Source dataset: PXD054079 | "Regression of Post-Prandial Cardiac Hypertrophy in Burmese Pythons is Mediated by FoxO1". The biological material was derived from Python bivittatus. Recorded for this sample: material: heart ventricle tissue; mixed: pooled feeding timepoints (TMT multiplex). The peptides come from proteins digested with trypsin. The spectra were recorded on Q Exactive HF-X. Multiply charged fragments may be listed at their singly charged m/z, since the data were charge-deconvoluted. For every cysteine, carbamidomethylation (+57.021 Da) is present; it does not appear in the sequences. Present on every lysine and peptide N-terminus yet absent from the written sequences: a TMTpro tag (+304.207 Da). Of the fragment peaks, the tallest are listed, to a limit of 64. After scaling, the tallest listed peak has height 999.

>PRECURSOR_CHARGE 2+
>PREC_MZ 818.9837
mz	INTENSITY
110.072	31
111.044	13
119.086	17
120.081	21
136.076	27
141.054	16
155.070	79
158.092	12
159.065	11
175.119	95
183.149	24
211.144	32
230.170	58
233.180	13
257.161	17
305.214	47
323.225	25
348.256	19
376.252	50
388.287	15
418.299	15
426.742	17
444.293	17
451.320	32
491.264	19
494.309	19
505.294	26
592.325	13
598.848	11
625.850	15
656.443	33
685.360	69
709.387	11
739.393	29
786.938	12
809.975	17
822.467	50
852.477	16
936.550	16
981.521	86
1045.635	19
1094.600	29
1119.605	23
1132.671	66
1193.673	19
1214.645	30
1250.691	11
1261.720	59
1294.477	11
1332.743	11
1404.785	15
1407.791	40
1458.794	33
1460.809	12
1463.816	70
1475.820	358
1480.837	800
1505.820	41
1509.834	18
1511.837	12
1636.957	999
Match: AESFLELVGLVR [confident]
Chemical formula: C69[13C]7H126N16[15N]2O21 | Precursor mass error: +0.5 ppm | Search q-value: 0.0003 | Species: Python bivittatus
Peak assignments: 175.119 -> y1; 444.293 -> y4; 656.443 -> y6; 1045.635 -> y9; 1132.671 -> y10; 1261.720 -> y11; 376.252 -> b1; 505.294 -> b2; 592.325 -> b3; 739.393 -> b4; 852.477 -> b5; 981.521 -> b6; 1094.600 -> b7; 1193.673 -> b8; 1250.691 -> b9; 158.092 -> y1-NH3; 257.161 -> y2-NH3; 348.256 -> a1; 809.975 -> parent-H2O(2+); 1636.957 -> parent; 120.081 -> immonium F; 305.214 -> intact tag